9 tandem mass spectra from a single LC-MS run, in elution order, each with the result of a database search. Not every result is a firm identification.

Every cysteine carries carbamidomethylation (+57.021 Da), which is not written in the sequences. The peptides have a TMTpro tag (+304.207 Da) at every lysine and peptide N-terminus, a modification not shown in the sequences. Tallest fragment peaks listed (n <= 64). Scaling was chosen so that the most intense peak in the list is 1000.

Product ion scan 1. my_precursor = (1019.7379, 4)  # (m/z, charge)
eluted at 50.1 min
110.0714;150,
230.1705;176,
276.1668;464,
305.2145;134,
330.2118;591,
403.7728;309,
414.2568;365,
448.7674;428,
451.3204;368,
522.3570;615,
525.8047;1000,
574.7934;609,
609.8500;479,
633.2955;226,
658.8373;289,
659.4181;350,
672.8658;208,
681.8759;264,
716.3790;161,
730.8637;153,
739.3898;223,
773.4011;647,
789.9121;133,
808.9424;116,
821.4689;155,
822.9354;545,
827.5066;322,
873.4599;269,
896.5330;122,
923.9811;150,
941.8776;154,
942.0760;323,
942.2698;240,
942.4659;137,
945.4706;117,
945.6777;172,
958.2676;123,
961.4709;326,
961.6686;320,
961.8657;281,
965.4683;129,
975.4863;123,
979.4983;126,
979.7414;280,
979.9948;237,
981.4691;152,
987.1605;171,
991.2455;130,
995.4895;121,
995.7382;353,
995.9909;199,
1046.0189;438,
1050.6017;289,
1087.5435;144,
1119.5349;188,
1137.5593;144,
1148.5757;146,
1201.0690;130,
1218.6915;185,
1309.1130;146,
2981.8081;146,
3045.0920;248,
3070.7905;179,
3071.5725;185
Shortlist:
* NRPETSLNQSNVTTEDM(+15.99)YTNGSPAPGS(+79.97)PAHAK: 99%
Backbone bonds with an ion: 16 of 31 | Taxon: Mus musculus
Peak identities:
451.3204  y1
522.3570  y2
659.4181  y3
330.2118  y3^2
827.5066  y5
414.2568  y5^2
1148.5757  y8
574.7934  y8^2
658.8373  y10^2
730.8637  y12^2
672.8658  b9^2
716.3790  b10^2
773.4011  b11^2
822.9354  b12^2
873.4599  b13^2
923.9811  b14^2
1046.0189  b16^2
1119.5349  b17^2
1201.0690  b18^2
896.5330  y6-98
448.7674  y6-98^2
1050.6017  y8-98
525.8047  y8-98^2
1218.6915  y10-98
609.8500  y10-98^2
681.8759  y12-98^2
979.4983  b15-18^2
979.9948  b15-17^2
110.0714  imm. H
305.2145  cleaved tag

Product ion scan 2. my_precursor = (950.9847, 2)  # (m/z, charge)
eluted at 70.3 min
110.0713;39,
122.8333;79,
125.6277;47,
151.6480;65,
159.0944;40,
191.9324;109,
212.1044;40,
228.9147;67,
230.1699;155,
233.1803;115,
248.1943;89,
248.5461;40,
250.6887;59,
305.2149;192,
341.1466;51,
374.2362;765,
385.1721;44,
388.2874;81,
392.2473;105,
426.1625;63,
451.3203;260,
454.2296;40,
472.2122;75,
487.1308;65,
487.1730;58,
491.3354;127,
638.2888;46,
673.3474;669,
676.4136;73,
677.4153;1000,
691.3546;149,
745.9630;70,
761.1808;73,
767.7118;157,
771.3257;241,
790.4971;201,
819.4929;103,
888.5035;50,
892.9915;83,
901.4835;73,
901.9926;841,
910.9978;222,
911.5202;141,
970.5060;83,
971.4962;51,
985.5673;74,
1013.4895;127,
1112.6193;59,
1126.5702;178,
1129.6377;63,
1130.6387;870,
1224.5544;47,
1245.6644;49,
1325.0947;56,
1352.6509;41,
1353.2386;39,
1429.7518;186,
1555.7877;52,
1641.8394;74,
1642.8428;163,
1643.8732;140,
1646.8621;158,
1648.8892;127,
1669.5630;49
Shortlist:
* S(+79.97)PSDPGGELPEK: 99%
Backbone bonds with an ion: 6 of 11 | Taxon: Mus musculus
Peak identities:
451.3203  y1
677.4153  y3
790.4971  y4
1130.6387  y8
1245.6644  y9
1429.7518  y11
472.2122  b1
771.3257  b4
1224.5544  b9
1112.6193  y8-18
638.2888  b3-18
673.3474  b4-98
1013.4895  b8-98
1126.5702  b9-98
901.9926  parent-98^2
212.1044  PGG internal
341.1466  PGGE internal
454.2296  PGGEL internal
305.2149  cleaved tag

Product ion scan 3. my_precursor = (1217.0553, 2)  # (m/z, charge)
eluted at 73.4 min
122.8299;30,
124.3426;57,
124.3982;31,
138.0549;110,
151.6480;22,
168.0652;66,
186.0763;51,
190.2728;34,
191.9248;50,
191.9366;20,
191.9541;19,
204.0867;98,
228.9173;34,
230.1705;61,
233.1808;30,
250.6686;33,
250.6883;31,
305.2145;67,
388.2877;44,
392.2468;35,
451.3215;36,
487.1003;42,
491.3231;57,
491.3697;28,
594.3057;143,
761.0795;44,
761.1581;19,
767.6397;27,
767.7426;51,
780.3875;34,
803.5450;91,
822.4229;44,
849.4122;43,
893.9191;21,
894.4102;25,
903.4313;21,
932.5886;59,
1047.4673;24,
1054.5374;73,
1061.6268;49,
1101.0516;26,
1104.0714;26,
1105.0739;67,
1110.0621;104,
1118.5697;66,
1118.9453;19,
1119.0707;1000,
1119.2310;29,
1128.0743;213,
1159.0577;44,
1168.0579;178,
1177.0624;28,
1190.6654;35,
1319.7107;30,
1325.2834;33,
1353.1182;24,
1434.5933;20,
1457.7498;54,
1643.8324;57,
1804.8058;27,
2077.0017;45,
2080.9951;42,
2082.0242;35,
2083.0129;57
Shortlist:
* SSDWS(+79.97)S(+79.97)EEEEPVRK: 99%
Backbone bonds with an ion: 9 of 13 | Taxon: Mus musculus
Peak identities:
451.3215  y1
803.5450  y4
932.5886  y5
1061.6268  y6
1190.6654  y7
1319.7107  y8
392.2468  b1
594.3057  b3
780.3875  b4
849.4122  b5-98
1168.0579  parent-98^2
305.2145  cleaved tag

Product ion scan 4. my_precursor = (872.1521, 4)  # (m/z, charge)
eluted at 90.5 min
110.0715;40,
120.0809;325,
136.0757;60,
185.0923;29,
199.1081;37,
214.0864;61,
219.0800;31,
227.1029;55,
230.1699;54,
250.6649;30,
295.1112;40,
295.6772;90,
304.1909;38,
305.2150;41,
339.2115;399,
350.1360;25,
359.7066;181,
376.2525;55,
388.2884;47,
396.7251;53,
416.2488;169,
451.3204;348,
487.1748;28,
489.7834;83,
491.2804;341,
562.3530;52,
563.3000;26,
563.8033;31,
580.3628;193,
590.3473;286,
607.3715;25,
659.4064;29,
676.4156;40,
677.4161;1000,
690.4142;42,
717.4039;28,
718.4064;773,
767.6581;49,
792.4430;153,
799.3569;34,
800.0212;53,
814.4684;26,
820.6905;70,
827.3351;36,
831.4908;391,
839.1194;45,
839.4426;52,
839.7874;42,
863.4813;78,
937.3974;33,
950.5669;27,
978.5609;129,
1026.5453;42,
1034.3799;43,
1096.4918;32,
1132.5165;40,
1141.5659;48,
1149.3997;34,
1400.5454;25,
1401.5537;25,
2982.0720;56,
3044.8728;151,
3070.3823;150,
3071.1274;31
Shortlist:
* ADVQLFM(+15.99)ADDAYSHHS(+79.97)GVDYADPEK: 45%
* ADVQLFM(+15.99)ADDAYS(+79.97)HHSGVDYADPEK: 40%
* ADVQLFM(+15.99)ADDAY(+79.97)SHHSGVDYADPEK: 10%
Peak identities for the first candidate:
451.3204  y1
580.3628  y2
677.4161  y3
339.2115  y3^2
792.4430  y4
396.7251  y4^2
863.4813  y5
1026.5453  y6
1141.5659  y7
376.2525  b1
491.2804  b2
590.3473  b3
718.4064  b4
831.4908  b5
978.5609  b6
820.6905  b19^3
659.4064  y3-18
1096.4918  y17-98^2
814.4684  b5-17
562.3530  a3
690.4142  a4
950.5669  a6
199.1081  PE-28 internal
219.0800  M(+15.99)A internal
227.1029  PE internal
295.1112  FM(+15.99) internal
350.1360  DAY internal
110.0715  imm. H
120.0809  imm. F
136.0757  imm. Y
305.2150  cleaved tag

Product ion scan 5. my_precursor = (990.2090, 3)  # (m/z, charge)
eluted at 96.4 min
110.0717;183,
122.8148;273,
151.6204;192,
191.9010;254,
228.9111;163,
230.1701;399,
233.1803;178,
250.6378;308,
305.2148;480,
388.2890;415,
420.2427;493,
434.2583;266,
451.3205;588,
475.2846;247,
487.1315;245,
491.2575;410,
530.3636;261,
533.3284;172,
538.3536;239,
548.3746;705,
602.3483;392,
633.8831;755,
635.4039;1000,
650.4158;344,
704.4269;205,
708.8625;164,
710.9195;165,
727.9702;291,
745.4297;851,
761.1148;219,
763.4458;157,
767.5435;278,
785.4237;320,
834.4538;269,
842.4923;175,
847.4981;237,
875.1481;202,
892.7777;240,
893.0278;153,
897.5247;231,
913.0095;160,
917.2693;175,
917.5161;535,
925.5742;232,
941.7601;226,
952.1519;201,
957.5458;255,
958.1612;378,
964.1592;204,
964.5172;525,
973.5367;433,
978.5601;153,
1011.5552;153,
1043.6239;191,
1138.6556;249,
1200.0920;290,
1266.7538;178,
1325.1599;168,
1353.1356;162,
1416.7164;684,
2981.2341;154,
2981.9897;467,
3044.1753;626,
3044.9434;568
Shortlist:
* EVS(+79.97)PLLPKPPEEPEAESK: 90%
Backbone bonds with an ion: 7 of 17 | Taxon: Mus musculus
Peak identities:
451.3205  y1
538.3536  y2
964.5172  y6
1416.7164  y10
708.8625  y10^2
973.5367  y12^2
434.2583  b1
533.3284  b2
602.3483  b3-98
925.5742  b6-98
727.9702  b8-98^2
957.5458  parent-98^3
305.2148  cleaved tag

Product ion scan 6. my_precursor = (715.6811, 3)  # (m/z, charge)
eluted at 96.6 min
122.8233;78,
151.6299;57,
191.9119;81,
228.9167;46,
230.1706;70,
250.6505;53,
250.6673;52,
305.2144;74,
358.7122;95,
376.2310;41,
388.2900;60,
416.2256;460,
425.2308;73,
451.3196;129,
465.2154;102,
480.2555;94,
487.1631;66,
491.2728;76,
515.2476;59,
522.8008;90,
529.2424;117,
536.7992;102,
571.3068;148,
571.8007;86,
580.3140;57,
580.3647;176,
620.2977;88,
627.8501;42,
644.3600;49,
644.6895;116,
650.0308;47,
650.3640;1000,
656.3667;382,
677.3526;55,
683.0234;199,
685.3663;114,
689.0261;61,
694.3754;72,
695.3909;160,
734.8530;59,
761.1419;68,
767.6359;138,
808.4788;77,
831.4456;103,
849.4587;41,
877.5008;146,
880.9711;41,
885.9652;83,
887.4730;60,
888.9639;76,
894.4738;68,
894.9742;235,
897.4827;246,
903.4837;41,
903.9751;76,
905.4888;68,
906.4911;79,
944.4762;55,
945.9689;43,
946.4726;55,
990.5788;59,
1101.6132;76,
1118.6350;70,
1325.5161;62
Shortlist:
* RWS(+79.97)DQLS(+79.97)LDEK: 99%
Backbone bonds with an ion: 6 of 10 | Taxon: Mus musculus
Peak identities:
451.3196  y1
580.3647  y2
695.3909  y3
808.4788  y4
465.2154  b4^2
529.2424  b5^2
877.5008  y5-98
990.5788  y6-98
1118.6350  y7-98
358.7122  b3-98^2
831.4456  b4-98
416.2256  b4-98^2
480.2555  b5-98^2
536.7992  b6-98^2
620.2977  b7-98^2
683.0234  parent-98^3
305.2144  cleaved tag

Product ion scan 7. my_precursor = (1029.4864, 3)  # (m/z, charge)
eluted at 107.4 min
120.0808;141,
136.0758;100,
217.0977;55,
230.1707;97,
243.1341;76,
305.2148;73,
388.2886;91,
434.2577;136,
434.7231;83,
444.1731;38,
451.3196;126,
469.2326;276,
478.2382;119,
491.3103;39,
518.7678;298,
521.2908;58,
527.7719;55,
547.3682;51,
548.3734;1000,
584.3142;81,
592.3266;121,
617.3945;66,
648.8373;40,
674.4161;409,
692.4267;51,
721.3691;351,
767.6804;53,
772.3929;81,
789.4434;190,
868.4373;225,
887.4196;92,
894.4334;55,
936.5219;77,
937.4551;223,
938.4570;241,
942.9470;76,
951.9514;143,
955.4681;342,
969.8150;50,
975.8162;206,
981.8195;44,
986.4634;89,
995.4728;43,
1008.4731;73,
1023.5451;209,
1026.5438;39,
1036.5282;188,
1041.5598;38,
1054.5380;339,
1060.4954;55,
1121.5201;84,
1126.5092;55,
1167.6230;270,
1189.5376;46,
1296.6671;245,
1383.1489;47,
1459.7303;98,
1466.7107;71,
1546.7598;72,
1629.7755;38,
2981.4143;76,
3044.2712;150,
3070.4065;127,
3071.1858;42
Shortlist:
* ESAEFSVLEYSEM(+15.99)GSSFNGS(+79.97)PK: 90%
Backbone bonds with an ion: 14 of 21 | Taxon: Mus musculus
Peak identities:
451.3196  y1
548.3734  y2
772.3929  y4
434.2577  b1
521.2908  b2
592.3266  b3
721.3691  b4
868.4373  b5
955.4681  b6
1054.5380  b7
1167.6230  b8
1296.6671  b9
1459.7303  b10
1546.7598  b11
617.3945  y3-98
674.4161  y4-98
937.4551  b6-18
1036.5282  b7-18
1026.5438  a7
243.1341  LE internal
120.0808  imm. F
136.0758  imm. Y
305.2148  cleaved tag
938.4570  b6-18 iso1

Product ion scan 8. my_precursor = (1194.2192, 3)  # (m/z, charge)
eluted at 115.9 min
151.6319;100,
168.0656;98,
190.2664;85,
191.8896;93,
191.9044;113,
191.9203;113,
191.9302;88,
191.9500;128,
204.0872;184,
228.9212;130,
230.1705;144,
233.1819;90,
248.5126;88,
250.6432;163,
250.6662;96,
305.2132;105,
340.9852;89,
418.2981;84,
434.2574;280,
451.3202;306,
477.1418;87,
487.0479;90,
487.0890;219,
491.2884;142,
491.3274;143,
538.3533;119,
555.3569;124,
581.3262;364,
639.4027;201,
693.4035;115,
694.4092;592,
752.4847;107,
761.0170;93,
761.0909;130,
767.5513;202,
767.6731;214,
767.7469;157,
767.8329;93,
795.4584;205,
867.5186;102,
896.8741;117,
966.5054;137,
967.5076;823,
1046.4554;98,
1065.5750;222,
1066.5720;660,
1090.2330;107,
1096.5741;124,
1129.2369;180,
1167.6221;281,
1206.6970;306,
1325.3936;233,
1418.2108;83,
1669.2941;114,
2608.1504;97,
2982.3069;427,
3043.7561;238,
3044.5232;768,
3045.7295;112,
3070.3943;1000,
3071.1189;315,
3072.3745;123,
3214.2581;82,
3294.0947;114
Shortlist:
* LHGGFDS(+79.97)DCSEDGEALNGEPELDLTSK: 70%
* LHGGFDSDCS(+79.97)EDGEALNGEPELDLTSK: 20%
Taxon: Mus musculus
Peak identities for the first candidate:
451.3202  y1
538.3533  y2
639.4027  y3
752.4847  y4
867.5186  y5
434.2574  y5^2
1206.6970  y8
418.2981  b1
555.3569  b2
896.8741  b14-98^2
305.2132  cleaved tag

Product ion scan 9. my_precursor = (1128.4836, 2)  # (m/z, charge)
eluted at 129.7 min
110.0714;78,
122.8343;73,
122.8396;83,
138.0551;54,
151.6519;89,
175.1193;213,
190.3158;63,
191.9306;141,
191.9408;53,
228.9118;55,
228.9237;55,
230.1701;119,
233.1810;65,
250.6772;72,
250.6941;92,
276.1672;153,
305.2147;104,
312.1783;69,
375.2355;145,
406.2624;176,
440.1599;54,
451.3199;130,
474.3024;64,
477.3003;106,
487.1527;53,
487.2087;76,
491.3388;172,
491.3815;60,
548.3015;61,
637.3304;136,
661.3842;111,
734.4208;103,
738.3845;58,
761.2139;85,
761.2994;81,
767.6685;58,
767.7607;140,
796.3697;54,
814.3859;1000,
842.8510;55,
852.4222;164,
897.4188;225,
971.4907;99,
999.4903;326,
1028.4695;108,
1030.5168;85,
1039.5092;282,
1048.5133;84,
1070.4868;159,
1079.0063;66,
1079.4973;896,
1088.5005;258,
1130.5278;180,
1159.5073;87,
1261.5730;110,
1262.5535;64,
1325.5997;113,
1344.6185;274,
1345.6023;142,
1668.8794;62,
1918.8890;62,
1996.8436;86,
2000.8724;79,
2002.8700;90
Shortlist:
* TACTNFMMT(+79.97)PY(+79.97)VVTR: 99%
Backbone bonds with an ion: 13 of 14 | Taxon: Mus musculus
Peak identities:
175.1193  y1
276.1672  y2
375.2355  y3
474.3024  y4
814.3859  y6
406.2624  b1
477.3003  b2
637.3304  b3
738.3845  b4
852.4222  b5
999.4903  b6
1130.5278  b7
1261.5730  b8
796.3697  y6-18
897.4188  y7-98
1028.4695  y8-98
1159.5073  y9-98
1344.6185  b9-98
971.4907  a6
1079.4973  parent-98^2
440.1599  PY(+79.97)V internal
305.2147  cleaved tag

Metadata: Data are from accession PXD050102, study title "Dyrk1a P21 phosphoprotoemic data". Sampled organism(s): Mus musculus. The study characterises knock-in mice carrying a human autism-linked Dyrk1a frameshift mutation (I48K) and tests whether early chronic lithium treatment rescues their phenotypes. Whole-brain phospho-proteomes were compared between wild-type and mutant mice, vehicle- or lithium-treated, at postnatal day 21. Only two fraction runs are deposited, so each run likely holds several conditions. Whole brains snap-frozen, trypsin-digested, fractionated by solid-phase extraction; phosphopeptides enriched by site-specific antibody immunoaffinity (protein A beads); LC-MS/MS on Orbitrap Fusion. Experimental condition: material: whole brain; time: postnatal day 21; extract: phosphopeptide immunoaffinity enrichment. The protease here was trypsin. Run on Orbitrap Fusion, fragmented with HCD.